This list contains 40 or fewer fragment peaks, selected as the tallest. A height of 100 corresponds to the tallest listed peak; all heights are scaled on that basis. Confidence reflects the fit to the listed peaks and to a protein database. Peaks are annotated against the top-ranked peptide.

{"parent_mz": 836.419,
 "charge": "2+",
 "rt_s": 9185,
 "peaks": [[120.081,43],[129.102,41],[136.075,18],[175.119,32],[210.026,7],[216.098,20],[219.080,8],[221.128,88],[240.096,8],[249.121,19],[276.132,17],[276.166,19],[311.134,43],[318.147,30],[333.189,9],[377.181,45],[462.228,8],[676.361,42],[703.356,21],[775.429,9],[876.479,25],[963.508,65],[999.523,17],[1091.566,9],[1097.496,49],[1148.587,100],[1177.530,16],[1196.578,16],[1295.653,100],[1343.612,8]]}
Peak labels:
175.119: y1
333.189: y3
462.228: y4
676.361: y6
775.429: y7
876.479: y8
963.508: y9
1091.566: y10
1148.587: y11
1295.653: y12
249.121: b2
377.181: b3
703.356: y13-H2O²⁺
221.128: a2
216.098: int QS
276.132: int FQ
120.081: F immonium
Putative IDs:
#1 TFQFGQSTVTLETGR 0.99
Mods: none
Elemental formula: C73H114N20O25
Bonds covered: 11 of 14
Species: Pseudomonas putida
Neutral mass: 1670.823 Da
Stretches of unproven order: T1-F2, T10-L11, T13-G14

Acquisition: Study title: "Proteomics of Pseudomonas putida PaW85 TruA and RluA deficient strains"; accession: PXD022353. In terms of species, the sample is from Pseudomonas putida KT2440. The sample: strain: PaW85 (KT2440 isogenic); material: whole cells; genotype: truA deletion; medium: M9 glucose + casamino acids; time: mid-log phase. Enzymatic digestion was performed using trypsin. Measurements were performed with LTQ Orbitrap XL as the instrument.